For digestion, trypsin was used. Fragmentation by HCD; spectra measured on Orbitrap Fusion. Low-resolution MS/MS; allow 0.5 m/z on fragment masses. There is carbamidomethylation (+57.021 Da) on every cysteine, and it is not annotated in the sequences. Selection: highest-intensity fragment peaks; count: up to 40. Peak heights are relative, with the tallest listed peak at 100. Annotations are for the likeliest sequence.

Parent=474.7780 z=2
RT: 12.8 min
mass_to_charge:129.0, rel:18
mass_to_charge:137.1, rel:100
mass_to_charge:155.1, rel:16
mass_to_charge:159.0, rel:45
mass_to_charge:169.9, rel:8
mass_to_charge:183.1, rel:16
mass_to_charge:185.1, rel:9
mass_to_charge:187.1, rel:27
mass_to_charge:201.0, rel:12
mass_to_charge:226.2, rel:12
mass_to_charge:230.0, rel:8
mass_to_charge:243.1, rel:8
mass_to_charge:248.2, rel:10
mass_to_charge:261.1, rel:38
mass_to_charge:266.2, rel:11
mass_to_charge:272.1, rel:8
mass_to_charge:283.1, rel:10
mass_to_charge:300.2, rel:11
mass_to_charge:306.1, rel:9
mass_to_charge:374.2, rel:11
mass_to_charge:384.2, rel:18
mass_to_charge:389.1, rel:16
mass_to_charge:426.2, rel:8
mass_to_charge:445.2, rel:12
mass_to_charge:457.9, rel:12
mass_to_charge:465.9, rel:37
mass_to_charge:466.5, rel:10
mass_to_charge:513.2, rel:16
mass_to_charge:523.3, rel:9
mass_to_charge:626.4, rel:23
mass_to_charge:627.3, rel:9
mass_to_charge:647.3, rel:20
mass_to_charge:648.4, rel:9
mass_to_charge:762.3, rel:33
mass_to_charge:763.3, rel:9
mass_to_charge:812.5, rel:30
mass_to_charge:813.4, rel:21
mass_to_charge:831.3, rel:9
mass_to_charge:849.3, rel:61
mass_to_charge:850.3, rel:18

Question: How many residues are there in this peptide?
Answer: 7 residues long.

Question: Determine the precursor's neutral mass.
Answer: 947.541 Da, the result of (m/z minus 1.00728) times 2.

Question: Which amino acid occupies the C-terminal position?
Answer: K, that is, lysine.

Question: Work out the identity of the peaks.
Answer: 155.1 is y1 +K[Label:13C(6)15N(2)], 283.1 is y2 +Q, 384.2 is y3 +T, 513.2 is y4 +E, 626.4 is y5 +I, 812.5 is y6 +W, 137.1 is y1-H2O, 266.2 is y2-NH3, 306.1 is b2-NH3, 465.9 is parent-H2O++, 159.0 is immonium W, 627.3 is y5 isotope

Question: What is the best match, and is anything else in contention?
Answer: K[Label:13C(6)15N(2)]WIETQK[Label:13C(6)15N(2)]
Certainty: high, 99%
Next best: none found

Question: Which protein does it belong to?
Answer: Dolichyl-phosphate-mannose--protein mannosyltransferase 4 (PMT4, P46971), residues 544 to 550.

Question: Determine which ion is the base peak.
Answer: m/z 137.1, ion y1-H2O, the last residue (K), charge 1+ after loss of water.